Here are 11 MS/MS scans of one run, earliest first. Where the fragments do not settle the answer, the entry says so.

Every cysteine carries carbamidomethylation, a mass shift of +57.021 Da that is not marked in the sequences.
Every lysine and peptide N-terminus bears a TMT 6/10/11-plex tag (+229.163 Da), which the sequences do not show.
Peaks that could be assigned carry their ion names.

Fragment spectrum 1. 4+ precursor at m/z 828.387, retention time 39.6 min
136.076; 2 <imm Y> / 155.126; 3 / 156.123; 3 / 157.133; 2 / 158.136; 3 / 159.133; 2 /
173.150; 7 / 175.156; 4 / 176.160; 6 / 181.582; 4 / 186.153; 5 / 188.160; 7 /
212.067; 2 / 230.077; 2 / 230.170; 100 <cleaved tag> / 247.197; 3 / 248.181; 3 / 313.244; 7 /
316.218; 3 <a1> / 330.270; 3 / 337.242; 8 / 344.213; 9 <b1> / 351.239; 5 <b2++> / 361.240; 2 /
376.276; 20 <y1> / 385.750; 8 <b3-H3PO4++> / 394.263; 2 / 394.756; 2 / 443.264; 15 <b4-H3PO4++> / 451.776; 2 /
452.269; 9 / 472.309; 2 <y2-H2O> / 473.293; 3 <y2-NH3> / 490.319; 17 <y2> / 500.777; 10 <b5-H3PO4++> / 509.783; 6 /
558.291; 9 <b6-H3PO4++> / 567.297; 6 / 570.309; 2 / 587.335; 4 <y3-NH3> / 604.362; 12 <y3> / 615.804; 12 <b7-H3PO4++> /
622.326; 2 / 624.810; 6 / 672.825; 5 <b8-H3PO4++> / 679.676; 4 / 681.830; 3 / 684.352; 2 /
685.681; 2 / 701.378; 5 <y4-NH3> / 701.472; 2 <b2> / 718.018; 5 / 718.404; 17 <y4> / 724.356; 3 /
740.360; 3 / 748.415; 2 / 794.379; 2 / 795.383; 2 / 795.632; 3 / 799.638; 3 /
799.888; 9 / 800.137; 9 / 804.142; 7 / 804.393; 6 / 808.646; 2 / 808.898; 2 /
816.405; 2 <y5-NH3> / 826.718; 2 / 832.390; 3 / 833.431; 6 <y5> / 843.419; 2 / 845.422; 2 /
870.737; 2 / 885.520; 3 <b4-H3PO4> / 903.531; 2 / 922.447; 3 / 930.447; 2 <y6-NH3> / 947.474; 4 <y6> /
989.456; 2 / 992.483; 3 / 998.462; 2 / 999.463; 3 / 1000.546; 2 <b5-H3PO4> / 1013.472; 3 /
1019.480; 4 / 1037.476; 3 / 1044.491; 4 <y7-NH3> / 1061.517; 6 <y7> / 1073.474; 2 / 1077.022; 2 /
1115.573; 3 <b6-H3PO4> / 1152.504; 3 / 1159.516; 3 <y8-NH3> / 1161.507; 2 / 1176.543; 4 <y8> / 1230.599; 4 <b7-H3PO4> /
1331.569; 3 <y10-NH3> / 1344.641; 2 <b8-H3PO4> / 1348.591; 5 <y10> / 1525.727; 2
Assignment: NKS(ph)DDDDNYKGDDNNDNNNK [near certain, 99%]

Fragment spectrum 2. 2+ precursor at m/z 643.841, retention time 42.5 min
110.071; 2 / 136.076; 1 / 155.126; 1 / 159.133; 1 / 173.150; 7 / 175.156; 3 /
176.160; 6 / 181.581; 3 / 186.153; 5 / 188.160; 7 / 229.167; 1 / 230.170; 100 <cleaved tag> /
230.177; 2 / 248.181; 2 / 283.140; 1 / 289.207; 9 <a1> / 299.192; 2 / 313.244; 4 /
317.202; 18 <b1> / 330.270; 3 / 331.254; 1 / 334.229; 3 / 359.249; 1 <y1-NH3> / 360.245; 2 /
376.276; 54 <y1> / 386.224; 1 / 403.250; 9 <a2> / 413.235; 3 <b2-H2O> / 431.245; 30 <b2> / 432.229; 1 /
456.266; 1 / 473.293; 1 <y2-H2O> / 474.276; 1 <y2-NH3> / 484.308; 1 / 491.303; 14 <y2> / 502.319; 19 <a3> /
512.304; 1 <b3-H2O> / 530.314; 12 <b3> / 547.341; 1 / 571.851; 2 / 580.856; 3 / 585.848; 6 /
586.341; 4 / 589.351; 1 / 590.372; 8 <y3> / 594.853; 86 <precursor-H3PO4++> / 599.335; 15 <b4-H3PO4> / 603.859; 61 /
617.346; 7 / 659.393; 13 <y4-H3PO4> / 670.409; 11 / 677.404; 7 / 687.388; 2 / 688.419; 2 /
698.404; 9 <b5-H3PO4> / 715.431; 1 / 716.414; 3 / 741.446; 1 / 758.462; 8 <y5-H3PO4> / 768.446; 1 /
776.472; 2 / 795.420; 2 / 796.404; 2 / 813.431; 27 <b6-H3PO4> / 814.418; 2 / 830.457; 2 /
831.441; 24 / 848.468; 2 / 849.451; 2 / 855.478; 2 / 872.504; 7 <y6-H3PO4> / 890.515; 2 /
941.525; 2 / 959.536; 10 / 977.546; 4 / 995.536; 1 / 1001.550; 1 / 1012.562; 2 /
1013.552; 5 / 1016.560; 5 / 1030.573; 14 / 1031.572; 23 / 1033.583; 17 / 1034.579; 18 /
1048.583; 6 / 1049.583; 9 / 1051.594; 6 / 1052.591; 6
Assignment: SNVS(ph)VDK [near certain, 99%]

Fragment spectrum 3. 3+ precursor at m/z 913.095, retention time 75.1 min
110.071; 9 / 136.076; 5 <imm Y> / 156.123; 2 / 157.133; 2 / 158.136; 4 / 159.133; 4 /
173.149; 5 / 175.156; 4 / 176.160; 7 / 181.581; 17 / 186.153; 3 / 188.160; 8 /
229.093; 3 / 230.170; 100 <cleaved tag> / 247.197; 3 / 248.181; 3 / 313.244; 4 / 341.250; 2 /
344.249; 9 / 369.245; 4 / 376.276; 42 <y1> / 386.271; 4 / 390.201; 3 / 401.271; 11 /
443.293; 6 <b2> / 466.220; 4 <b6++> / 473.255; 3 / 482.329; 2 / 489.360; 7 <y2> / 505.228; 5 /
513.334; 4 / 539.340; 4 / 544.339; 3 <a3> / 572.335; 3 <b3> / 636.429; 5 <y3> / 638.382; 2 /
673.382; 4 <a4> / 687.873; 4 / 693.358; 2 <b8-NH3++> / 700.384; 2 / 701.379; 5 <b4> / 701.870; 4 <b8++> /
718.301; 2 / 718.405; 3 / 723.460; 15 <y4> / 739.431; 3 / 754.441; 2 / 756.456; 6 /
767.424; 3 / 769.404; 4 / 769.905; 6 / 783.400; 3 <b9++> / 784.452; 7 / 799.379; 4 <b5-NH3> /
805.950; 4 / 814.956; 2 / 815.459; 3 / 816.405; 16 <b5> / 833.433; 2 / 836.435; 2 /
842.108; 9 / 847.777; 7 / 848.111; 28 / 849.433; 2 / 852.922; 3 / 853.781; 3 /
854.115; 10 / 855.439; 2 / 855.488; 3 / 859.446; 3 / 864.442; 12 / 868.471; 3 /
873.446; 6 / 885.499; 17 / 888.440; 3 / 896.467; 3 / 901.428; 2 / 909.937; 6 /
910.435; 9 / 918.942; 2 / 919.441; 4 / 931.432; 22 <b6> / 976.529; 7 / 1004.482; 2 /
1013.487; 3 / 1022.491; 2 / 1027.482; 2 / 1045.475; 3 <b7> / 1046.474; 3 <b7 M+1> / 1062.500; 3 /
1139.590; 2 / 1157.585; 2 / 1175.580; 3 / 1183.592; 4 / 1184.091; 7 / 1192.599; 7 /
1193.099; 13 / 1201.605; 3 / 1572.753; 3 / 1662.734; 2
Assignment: GREEDDNKYS(ph)S(ph)DSFIK [likely, 70%]; alternatively GREEDDNKYSS(ph)DS(ph)FIK [long shot, 10%]; alternatively GREEDDNKY(ph)S(ph)SDSFIK [long shot, 5%]; alternatively GREEDDNKYS(ph)SDS(ph)FIK [long shot, 5%]

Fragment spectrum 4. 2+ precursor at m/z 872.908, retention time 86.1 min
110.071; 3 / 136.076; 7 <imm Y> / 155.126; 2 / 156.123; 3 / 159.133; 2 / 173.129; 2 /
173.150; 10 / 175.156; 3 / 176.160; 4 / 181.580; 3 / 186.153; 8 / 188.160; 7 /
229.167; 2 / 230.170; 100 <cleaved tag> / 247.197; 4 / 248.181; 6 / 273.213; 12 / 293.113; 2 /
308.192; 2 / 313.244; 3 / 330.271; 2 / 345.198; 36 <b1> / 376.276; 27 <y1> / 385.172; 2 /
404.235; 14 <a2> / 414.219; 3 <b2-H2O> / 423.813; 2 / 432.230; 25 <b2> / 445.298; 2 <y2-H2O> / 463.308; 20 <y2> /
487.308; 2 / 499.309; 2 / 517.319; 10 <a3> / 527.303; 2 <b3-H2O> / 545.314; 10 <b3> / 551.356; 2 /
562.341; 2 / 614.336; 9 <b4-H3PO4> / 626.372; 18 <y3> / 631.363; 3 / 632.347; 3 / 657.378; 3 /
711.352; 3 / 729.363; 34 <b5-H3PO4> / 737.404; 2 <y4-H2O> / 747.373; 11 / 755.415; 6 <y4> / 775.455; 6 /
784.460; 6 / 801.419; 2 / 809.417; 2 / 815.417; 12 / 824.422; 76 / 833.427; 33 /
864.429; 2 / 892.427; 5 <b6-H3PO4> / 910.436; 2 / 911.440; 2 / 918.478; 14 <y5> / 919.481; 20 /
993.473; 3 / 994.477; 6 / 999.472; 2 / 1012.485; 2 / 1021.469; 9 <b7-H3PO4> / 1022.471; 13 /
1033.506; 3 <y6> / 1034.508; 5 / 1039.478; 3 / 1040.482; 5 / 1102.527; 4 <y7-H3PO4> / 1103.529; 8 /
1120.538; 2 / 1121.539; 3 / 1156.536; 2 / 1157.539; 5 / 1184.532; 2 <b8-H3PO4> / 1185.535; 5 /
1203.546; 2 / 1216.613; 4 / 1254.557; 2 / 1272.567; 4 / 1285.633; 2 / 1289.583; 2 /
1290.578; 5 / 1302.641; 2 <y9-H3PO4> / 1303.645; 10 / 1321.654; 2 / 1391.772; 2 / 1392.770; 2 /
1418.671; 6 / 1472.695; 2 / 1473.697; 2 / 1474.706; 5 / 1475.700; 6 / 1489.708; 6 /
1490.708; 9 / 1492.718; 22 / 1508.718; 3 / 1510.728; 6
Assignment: DSLS(ph)DYEYSK [near certain, 99%]

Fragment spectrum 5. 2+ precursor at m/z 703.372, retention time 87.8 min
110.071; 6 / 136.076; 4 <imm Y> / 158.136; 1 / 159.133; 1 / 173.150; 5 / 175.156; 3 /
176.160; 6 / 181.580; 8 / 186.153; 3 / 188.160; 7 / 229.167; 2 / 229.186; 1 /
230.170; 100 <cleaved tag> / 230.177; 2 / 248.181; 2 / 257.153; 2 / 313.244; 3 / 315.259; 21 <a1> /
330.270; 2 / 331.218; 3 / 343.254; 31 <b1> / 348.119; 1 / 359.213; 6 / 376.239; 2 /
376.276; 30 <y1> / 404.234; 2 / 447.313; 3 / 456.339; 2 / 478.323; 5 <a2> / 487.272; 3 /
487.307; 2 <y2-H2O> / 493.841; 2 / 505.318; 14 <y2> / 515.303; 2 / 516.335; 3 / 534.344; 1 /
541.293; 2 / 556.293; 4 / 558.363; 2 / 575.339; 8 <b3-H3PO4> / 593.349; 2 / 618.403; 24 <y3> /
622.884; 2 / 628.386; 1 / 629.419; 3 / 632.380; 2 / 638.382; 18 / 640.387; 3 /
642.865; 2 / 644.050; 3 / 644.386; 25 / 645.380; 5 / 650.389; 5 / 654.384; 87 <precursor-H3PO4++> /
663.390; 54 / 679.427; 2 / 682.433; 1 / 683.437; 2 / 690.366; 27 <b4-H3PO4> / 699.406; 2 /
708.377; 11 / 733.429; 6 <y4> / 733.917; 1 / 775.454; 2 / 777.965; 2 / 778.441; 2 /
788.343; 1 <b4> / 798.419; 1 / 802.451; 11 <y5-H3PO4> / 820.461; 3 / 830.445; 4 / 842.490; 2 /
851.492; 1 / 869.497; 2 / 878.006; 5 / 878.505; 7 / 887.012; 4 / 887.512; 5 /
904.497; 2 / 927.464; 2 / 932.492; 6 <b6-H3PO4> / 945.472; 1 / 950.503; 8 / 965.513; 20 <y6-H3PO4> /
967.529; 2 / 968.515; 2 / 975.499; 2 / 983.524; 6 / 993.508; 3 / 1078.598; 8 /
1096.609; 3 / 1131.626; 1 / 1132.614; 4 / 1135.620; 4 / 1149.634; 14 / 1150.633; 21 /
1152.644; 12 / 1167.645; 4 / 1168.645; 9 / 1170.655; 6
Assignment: LYS(ph)DIEK [near certain, 99%]

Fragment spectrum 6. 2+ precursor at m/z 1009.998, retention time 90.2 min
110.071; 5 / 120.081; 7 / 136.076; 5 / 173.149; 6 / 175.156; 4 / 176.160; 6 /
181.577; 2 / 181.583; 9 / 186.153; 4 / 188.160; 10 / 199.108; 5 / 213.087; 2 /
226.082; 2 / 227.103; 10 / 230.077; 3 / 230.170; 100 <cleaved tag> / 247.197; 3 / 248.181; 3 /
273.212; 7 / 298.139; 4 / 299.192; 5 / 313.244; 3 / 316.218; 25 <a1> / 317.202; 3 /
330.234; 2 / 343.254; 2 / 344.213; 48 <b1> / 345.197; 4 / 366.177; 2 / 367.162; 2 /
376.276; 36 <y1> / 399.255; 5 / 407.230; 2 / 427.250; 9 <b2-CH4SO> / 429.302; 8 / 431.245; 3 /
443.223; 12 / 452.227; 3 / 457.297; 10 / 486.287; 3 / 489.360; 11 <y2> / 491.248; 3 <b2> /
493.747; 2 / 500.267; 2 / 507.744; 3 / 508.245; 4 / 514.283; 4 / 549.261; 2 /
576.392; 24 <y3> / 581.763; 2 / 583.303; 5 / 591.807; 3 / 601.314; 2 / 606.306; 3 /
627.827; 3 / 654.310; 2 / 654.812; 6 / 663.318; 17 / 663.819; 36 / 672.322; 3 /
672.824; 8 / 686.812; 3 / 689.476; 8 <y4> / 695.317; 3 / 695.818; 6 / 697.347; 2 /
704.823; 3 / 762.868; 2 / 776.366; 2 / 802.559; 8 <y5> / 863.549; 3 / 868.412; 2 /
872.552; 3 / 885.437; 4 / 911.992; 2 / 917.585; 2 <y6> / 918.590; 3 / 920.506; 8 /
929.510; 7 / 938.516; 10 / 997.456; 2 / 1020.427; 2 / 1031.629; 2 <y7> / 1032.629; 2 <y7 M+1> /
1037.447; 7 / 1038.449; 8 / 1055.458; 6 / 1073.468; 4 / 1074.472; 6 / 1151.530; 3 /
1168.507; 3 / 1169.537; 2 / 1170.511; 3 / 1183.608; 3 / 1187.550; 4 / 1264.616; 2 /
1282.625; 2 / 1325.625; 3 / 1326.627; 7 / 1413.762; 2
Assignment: NM(ox)S(ph)SNENDIISLK [toss-up, 50%]; alternatively NM(ox)SS(ph)NENDIISLK [toss-up, 50%]

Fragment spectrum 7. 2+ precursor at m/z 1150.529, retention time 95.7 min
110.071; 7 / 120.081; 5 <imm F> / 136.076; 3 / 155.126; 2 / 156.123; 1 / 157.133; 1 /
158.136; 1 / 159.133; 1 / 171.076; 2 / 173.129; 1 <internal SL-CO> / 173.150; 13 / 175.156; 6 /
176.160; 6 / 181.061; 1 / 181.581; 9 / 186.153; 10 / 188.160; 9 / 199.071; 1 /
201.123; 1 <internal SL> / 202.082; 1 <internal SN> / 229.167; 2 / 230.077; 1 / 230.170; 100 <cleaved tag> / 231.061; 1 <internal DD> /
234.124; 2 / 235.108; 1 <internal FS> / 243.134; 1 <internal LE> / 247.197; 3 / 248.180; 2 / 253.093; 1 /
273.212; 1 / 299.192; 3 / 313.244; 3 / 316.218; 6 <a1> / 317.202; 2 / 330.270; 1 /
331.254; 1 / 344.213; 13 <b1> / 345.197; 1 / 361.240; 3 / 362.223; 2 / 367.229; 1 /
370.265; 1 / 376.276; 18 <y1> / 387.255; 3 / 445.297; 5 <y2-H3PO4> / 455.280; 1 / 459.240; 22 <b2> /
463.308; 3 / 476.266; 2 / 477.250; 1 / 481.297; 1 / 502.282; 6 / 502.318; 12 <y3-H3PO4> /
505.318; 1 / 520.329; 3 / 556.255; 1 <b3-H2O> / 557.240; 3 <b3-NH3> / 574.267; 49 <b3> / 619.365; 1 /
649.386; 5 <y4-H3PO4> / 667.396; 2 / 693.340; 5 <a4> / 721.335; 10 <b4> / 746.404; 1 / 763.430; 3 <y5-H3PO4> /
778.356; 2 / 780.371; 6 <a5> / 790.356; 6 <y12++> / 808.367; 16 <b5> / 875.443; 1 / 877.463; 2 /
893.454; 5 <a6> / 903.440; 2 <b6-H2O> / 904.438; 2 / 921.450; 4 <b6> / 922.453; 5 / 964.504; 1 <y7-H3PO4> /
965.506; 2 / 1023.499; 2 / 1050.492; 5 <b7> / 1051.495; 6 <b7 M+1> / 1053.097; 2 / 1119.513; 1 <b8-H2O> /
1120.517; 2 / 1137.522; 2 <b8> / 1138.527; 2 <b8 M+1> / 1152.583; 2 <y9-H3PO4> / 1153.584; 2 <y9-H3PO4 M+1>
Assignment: NDDFSLESTSNNFGS(ph)K [likely, 65%]; alternatively NDDFSLESTS(ph)NNFGSK [long shot, 30%]

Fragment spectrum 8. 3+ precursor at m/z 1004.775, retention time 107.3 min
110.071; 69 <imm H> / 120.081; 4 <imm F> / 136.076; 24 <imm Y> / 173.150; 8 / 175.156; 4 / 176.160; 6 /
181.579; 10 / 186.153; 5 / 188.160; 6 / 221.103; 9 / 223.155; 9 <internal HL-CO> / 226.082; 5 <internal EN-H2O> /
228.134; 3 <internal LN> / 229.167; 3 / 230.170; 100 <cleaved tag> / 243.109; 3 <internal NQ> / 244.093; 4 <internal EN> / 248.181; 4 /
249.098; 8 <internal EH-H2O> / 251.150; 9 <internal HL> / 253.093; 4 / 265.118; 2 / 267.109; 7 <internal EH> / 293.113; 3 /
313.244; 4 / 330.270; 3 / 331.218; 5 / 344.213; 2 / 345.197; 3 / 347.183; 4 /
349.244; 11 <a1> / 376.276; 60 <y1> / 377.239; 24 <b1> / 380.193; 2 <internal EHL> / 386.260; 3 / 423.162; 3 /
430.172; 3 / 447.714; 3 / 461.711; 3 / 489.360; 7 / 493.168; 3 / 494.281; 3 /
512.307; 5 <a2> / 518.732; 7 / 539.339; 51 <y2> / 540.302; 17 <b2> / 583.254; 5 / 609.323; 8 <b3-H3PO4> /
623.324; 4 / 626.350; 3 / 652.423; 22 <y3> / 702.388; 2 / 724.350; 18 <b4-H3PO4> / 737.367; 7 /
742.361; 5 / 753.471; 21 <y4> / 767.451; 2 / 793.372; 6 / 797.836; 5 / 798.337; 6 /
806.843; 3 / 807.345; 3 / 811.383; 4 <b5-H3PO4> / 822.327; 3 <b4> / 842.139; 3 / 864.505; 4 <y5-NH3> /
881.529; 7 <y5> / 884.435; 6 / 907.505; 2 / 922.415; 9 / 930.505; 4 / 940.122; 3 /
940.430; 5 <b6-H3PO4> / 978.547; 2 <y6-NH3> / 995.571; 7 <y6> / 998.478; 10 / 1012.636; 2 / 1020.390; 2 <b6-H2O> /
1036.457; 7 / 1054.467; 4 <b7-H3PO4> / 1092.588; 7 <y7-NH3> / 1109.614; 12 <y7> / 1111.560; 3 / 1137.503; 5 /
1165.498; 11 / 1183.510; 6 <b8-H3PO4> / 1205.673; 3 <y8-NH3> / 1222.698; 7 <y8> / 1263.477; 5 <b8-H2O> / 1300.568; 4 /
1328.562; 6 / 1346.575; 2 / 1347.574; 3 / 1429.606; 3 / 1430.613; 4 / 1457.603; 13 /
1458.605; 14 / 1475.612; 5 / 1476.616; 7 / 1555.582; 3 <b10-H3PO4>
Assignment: FYS(ph)DSENEY(ph)EHLNNQTIYK [likely, 80%]; alternatively FYSDS(ph)ENEY(ph)EHLNNQTIYK [long shot, 15%]

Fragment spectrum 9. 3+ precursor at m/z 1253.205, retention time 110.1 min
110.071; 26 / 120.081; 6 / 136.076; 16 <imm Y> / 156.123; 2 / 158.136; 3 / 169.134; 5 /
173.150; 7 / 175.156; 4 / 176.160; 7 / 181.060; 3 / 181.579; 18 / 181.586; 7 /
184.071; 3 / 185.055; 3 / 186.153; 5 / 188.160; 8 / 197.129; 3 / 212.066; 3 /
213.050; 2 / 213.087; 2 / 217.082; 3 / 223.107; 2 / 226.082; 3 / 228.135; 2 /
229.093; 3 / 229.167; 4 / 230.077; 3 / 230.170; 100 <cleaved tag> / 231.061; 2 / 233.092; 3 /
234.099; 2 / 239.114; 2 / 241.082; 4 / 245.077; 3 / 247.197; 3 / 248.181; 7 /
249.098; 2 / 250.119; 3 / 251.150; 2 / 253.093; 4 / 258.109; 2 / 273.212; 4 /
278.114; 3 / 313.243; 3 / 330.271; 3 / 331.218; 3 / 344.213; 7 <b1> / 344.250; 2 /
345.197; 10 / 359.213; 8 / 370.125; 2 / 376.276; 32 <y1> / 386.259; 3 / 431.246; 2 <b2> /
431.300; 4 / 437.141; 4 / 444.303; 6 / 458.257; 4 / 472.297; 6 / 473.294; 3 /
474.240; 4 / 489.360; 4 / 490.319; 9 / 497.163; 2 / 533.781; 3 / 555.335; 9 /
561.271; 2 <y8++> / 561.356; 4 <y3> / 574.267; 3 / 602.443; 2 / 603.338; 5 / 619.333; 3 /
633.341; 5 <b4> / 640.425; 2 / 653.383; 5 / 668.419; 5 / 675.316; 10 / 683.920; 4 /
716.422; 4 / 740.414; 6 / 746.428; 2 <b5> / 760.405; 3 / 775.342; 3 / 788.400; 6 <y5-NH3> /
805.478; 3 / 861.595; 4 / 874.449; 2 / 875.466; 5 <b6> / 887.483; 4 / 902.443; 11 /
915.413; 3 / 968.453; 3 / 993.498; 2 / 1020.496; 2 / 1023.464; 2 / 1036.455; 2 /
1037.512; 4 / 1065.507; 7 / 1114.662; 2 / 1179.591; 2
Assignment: NSTTIENM(ox)DMY(ph)SQEYNIYNVGCEDNAK [long shot, 25%]; alternatively NSTTIENM(ox)DMYS(ph)QEYNIYNVGCEDNAK [long shot, 20%]; alternatively NSTTIENM(ox)DMYSQEYNIY(ph)NVGCEDNAK [long shot, 20%]; alternatively NSTTIENM(ox)DMYSQEY(ph)NIYNVGCEDNAK [long shot, 10%]

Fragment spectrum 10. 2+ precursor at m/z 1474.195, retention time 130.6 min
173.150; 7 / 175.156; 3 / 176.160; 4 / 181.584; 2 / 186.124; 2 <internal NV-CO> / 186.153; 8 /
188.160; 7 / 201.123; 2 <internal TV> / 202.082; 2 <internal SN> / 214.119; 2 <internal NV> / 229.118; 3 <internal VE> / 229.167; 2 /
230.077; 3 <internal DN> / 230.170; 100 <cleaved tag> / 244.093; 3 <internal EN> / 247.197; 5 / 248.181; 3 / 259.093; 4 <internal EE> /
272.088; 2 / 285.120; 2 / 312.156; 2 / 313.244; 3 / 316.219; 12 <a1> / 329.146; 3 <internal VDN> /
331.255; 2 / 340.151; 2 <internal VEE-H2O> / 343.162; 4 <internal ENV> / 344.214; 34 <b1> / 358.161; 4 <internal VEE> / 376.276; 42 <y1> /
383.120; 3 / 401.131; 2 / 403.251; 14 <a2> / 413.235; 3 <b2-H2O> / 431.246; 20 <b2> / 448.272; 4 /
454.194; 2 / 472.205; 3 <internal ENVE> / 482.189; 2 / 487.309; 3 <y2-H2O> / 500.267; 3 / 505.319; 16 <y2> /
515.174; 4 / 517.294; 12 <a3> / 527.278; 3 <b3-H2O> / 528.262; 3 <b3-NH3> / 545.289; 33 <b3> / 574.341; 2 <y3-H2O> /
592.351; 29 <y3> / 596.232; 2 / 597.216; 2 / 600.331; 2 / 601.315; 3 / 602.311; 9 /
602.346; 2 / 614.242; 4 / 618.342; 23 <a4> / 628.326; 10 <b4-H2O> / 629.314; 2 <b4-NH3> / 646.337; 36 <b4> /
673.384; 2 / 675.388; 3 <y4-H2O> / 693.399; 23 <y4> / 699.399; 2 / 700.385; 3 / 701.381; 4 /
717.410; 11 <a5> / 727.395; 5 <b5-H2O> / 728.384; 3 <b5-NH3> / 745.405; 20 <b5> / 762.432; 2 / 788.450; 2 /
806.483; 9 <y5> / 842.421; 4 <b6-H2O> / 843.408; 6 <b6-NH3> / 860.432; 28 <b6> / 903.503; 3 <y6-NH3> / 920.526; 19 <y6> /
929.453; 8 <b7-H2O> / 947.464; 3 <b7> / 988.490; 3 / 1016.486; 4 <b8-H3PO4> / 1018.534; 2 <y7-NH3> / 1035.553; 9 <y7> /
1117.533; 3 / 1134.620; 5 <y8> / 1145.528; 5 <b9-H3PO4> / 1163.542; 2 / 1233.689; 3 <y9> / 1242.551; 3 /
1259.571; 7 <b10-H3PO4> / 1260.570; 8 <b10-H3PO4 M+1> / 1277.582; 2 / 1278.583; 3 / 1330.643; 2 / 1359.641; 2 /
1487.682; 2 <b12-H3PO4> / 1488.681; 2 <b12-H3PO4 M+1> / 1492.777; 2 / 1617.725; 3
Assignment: NSNTVDSS(ph)ENVEEVVDNLTSEK [very likely, 85%]; alternatively NSNTVDS(ph)SENVEEVVDNLTSEK [long shot, 15%]

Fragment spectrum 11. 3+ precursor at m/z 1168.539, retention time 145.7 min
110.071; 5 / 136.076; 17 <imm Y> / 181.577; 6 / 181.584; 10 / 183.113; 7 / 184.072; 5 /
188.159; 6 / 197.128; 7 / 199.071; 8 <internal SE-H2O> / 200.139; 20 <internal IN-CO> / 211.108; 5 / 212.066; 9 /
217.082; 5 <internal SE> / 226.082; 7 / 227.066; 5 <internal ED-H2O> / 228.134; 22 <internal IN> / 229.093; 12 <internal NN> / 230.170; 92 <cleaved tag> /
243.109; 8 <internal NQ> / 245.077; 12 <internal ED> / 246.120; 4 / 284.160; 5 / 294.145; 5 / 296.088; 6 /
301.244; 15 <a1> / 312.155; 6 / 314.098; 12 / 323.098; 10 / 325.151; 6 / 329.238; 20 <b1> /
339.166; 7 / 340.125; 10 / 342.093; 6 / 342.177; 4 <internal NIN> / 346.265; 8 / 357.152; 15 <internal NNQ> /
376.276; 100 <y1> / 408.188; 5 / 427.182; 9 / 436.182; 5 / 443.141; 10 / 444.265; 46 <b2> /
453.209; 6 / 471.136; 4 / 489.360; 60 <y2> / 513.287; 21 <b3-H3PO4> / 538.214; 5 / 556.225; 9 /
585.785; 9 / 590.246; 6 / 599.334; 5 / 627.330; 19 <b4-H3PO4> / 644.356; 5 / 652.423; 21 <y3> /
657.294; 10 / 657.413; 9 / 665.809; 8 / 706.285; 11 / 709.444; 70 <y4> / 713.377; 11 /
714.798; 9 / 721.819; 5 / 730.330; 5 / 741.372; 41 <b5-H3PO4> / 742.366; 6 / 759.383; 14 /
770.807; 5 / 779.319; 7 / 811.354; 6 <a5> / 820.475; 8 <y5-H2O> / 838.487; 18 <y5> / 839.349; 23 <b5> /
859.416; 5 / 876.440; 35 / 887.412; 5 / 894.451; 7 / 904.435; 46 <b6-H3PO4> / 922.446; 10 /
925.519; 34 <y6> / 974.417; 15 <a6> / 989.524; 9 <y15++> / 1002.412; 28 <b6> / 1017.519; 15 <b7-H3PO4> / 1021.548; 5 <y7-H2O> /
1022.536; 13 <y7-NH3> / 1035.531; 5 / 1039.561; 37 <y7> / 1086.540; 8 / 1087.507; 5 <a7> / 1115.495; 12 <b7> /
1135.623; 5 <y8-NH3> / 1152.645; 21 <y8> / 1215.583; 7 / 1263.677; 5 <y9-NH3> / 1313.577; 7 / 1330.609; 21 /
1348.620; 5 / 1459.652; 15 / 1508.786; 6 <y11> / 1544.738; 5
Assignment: VDS(ph)NNYIS(ph)EDEININNQLNSEGYLK [near certain, 99%]

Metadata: Species: Plasmodium falciparum 3D7. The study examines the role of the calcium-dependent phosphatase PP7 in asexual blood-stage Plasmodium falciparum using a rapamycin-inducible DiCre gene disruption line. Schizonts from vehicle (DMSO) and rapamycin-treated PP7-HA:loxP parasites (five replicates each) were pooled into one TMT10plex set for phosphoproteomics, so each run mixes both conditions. Sample conditions: strain: 3D7 DiCre PP7-HA:loxP; material: schizonts (saponin-lysed parasite pellet); medium: RPMI 1640 with Albumax II in human erythrocytes; extract: SMOAC phosphopeptide enrichment, basic reversed-phase fractionation; tmt channels: vehicle (DMSO) vs rapamycin-induced PP7 disruption, 5 each; fraction: fraction 4. For digestion, trypsin was used. MS/MS on Orbitrap Eclipse, fragmentation by HCD.